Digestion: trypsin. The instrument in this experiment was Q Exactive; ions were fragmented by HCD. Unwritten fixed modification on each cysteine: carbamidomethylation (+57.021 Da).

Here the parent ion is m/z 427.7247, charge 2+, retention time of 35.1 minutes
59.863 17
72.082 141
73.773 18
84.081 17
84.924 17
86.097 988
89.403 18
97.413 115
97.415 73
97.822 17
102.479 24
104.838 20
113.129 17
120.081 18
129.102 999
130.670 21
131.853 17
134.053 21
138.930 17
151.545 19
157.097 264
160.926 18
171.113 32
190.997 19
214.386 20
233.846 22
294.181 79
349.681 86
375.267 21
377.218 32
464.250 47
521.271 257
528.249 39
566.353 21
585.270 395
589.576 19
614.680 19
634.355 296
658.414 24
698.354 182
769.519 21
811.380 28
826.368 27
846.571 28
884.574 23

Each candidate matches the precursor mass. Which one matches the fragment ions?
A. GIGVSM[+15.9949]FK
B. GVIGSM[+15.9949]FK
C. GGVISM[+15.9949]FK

Select B (GVIGSM[+15.9949]FK). Matched b and y ions: 3 for A, 6 for B and 2 for C.

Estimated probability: 99%
Peak assignments: 129.10 is a(2) | 86.10 is imm. L/I | 585.27 is y(5) | 634.36 is y(6)-CH4SO | 157.10 is b(2) | 521.27 is y(5)-CH4SO | 698.35 is y(6) | 72.08 is imm. V | 349.68 is y(6)^2 | 294.18 is y(2) | 464.25 is y(4)-CH4SO | 528.25 is y(4) | 171.11 is internal IG | 377.22 is y(3)-CH4SO | 120.08 is imm. F | 84.08 is imm. K-NH3